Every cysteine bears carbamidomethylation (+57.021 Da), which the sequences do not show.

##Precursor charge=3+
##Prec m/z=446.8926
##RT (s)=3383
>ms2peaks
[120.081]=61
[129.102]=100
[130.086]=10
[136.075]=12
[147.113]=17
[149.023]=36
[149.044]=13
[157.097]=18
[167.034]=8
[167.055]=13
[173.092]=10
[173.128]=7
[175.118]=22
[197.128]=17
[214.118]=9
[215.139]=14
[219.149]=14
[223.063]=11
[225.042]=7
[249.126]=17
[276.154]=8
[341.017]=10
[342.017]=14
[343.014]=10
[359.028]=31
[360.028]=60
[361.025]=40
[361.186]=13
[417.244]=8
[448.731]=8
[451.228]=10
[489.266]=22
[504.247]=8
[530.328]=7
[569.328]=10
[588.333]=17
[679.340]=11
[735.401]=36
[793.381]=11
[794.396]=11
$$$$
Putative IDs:
1. ELAENN(deam)HILER	0.30
2. ELAEN(deam)NHILER	0.30
3. another sequence or form	0.40
Observed mass: 1337.656 Da
Marked peaks for the first candidate: 175.118 y1, 215.139 a2, 417.244 y3, 448.731 y7++, 504.247 y8-H2O++, 530.328 y4

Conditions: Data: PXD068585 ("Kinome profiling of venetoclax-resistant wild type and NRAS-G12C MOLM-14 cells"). Species sampled: Homo sapiens. The peptides result from digestion with trypsin. The instrument was Q Exactive HF, and the fragmentation method was HCD.